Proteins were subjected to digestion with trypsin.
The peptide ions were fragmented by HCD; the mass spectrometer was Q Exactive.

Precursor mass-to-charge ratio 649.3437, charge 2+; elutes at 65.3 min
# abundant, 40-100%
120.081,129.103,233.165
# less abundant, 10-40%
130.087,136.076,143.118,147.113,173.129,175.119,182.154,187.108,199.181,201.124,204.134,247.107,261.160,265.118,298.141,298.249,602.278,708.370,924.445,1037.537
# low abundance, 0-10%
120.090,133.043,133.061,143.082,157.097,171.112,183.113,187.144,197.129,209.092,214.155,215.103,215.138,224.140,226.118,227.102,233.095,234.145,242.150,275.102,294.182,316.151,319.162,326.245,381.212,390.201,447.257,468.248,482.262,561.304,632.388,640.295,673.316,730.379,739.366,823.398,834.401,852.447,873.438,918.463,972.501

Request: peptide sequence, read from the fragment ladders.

A precursor at m/z 649.3437 with charge 2+ means a neutral mass of 1296.673 Da.

y ladder as read from the C-terminus, with water plus a proton (19.018) as the base:
y1 147.113: +128.095 = K
y2 204.134: +57.021 = G
y3 319.162: +115.028 = D
y4 447.257: +128.095 = K
y5 561.304: +114.047 = N
y6 708.370: +147.066 = F
y7 823.398: +115.028 = D
y8 924.445: +101.047 = T
y9 1037.537: +113.092 = L/I
Taking the last y ion from MH+ leaves 260.14 = a gap (could be F + L/I, in either order)

What the steps support is <gap 260.14>LTDFNKDGK; they leave the rest open. I and L are not distinguished.

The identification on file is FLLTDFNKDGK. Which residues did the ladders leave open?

260.14 Da is FL, whose residues add up to 260.152.
The peptide's calculated mass is 1296.671 Da.

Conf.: 99%
What each peak is:
F immonium 120.08
y1-H2O 129.10
y1-NH3 130.09
y1 147.11
y2-NH3 187.11
int LT-CO 187.14
int LT-H2O 197.13
y2 204.13
int LT 215.14
a2 233.17
b2 261.16
y3 319.16
y4 447.26
y5 561.30
y6 708.37
y7 823.40
b7-NH3 834.40
y8 924.45
y9 1037.54